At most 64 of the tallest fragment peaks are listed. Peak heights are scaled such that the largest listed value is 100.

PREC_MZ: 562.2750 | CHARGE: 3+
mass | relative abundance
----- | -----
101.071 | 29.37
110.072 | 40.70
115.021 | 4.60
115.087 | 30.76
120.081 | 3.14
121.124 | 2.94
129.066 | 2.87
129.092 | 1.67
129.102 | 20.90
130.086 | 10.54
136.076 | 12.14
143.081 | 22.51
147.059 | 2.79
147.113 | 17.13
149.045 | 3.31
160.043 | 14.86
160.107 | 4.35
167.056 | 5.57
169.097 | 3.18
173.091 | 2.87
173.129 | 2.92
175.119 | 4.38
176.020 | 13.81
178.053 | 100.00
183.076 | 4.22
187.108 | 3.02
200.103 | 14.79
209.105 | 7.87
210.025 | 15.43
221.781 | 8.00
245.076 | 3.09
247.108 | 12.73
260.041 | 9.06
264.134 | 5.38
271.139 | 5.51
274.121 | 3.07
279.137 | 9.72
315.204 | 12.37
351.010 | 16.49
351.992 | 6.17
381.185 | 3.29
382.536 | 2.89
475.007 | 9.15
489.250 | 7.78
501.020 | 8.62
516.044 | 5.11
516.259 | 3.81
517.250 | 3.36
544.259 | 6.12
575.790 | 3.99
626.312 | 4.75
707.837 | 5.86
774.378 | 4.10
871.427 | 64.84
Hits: {"AAQYTAAHPGEVC(+71.04)PAK": "90%"}
Calculated mass: 1683.8039 Da
Matched intensity: 48%
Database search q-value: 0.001
Precursor neutral mass: 1683.803 Da
Fragment matches: {"immonium Q": 101.07, "immonium H": 110.07, "a2": 115.09, "y1-18": 129.10, "y1-17": 130.09, "immonium Y": 136.08, "b2": 143.08, "y1": 147.11, "b3": 271.14, "y3": 315.20, "int(TAAH)": 381.19, "y4": 489.25, "b5-18": 517.25, "y11^2": 575.79, "y12^2": 626.31, "y13^2": 707.84, "y7": 774.38, "y8": 871.43}

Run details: The proteins had been digested by trypsin. Source instrument: Orbitrap Fusion. The software merged each recognised isotope cluster into one peak at charge 1.